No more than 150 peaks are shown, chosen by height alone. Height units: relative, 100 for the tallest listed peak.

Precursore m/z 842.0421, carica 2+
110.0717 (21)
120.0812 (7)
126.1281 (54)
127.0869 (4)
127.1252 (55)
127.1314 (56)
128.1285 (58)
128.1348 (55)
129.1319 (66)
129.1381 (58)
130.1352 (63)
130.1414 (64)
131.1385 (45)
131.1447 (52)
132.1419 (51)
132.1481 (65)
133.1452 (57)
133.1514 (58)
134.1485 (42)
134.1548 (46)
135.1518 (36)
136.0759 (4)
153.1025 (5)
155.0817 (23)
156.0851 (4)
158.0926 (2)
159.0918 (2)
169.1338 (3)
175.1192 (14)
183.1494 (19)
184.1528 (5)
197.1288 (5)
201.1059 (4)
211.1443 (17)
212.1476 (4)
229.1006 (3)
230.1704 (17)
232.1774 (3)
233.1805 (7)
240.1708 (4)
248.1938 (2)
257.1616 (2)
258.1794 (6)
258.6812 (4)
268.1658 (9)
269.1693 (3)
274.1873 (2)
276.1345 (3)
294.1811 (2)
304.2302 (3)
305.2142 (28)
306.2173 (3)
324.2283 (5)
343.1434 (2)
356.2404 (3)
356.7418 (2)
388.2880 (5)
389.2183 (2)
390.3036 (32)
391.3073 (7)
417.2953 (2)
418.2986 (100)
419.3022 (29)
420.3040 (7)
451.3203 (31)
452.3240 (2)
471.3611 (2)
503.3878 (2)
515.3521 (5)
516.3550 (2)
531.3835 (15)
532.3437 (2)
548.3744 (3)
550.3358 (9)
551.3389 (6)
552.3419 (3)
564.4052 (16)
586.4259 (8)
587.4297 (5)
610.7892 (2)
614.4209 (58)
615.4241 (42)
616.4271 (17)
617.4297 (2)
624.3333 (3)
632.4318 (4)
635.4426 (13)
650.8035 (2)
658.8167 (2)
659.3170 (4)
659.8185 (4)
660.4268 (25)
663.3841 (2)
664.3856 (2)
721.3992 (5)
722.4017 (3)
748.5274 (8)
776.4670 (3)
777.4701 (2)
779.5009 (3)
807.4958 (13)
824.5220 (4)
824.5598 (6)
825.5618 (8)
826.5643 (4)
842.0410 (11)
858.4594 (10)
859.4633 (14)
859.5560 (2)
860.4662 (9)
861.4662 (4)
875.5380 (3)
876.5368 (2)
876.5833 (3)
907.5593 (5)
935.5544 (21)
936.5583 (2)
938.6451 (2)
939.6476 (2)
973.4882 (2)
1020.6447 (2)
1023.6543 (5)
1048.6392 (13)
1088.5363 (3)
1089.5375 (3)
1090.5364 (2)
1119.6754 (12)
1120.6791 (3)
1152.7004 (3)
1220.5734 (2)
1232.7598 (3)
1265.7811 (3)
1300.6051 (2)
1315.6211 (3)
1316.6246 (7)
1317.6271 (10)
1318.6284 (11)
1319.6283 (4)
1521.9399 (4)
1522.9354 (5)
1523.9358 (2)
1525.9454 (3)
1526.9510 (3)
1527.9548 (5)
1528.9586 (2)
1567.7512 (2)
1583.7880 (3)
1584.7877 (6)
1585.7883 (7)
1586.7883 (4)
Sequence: [TMTpro]-LLEFQLALK[TMTpro]
Confidence: confident
Molecular formula: C68[13C]14H137N13[15N]4O19 | Precursor error: +4.1 ppm | Matched intensity: 71% | Protein's organism: Mus musculus | Observed mass: 1682.070 Da
Identified fragments: b1 418.2986 | reporter ion 129.1319 | reporter ion 132.1481 | reporter ion 130.1414 | reporter ion 130.1352 | reporter ion 128.1285 | reporter ion 129.1381 | reporter ion 133.1514 | reporter ion 133.1452 | reporter ion 127.1314 | reporter ion 127.1252 | reporter ion 128.1348 | reporter ion 126.1281 | reporter ion 131.1447 | reporter ion 132.1419 | reporter ion 134.1548 | reporter ion 131.1385 | reporter ion 134.1485 | reporter ion 135.1518 | a1 390.3036 | y1 451.3203 | b1 iso1 419.3022 | tag ion 305.2142 | b3 660.4268 | b5 935.5544 | y2 564.4052 | b2 531.3835 | b6 1048.6392 | b4 807.4958 | y3 635.4426 | b7 1119.6754 | precursor 2+ 842.0410 | y4 748.5274 | a1 iso1 391.3073 | imm(F) 120.0812 | b1 iso2 420.3040 | y6 1023.6543 | a5 907.5593 | a3 632.4318 | y5 876.5833 | b8 1232.7598 | tag ion iso1 306.2173 | a4 779.5009 | y8 1265.7811 | FQ internal 276.1345 | y7 1152.7004 | b7 iso1 1120.6791 | y3-H2O 617.4297 | y5-NH3 859.5560 | b5 iso1 936.5583 | a6 1020.6447 | a2 503.3878 | FQL internal 389.2183 | y1 iso1 452.3240

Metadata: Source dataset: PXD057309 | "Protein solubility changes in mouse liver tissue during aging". The biological source of the sample is Mus musculus. Liver fractions run on short gels, in-gel trypsin digestion, TMT 18-plex labelling, pooled, basic pH reverse-phase offline fractionation, nano C18 acidic LC-MS/MS (90 min) in data-dependent HCD mode. The protease here was trypsin. Which instrument and fragmentation? Orbitrap Exploris 480 and HCD.